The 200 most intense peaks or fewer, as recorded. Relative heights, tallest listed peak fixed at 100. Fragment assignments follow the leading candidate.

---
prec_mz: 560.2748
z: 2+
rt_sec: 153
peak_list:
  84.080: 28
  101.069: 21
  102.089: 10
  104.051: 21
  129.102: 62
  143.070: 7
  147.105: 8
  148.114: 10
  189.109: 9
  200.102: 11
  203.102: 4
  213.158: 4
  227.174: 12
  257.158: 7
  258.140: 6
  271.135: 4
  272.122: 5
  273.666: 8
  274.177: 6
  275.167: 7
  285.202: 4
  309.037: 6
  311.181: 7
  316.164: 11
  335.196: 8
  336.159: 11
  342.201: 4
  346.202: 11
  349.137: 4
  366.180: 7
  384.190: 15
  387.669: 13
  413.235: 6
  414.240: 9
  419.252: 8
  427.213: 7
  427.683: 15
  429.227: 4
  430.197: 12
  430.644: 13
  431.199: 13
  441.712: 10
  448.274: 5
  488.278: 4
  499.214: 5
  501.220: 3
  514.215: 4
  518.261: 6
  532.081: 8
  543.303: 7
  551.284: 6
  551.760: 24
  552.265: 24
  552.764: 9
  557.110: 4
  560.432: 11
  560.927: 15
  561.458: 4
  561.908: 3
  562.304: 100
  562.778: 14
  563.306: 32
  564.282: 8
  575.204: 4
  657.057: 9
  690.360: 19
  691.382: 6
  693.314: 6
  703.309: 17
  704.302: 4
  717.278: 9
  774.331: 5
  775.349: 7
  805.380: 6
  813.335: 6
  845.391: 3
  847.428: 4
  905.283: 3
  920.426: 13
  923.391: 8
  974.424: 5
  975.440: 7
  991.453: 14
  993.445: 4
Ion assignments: imm K-NH3 = 84.080 | imm Q = 101.069 | imm M = 104.051 | y(1)-H2O = 129.102 | y(2)-H2O = 257.158 | y(2)-NH3 = 258.140 | y(2) = 275.167 | y(3) = 346.202 | b(8)(2+) = 387.669 | b(4) = 430.197 | y(5) = 488.278 | b(5) = 501.220 | parent-NH3(2+) = 551.760 | parent-NH3(2+)+i = 552.265 | parent-NH3(2+)+2i = 552.764 | y(7) = 690.360 | b(7) = 703.309 | b(8) = 774.331 | y(8) = 805.380 | b(9) = 845.391 | y(9) = 920.426 | y(10)-NH3 = 974.424 | y(10) = 991.453
Potential peptides:
1. KADDAMAAAQK, probability 99%
Modified residues: none; Molecular formula: C45H78N14O17S; Monoisotopic mass: 1118.5390 Da; Intensity explained: 37%; Backbone bonds with an ion: 9 of 10; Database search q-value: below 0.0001; Protein match: Major outer membrane lipoprotein (oprI, Q88KG8)

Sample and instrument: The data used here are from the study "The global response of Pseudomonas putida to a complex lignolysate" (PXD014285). The sample was prepared from Pseudomonas putida KT2440. The sample: strain: KT2440; material: cell pellet; time: 10 hours. Digest: trypsin. The spectra were recorded on 6550 iFunnel Q-TOF LC/MS.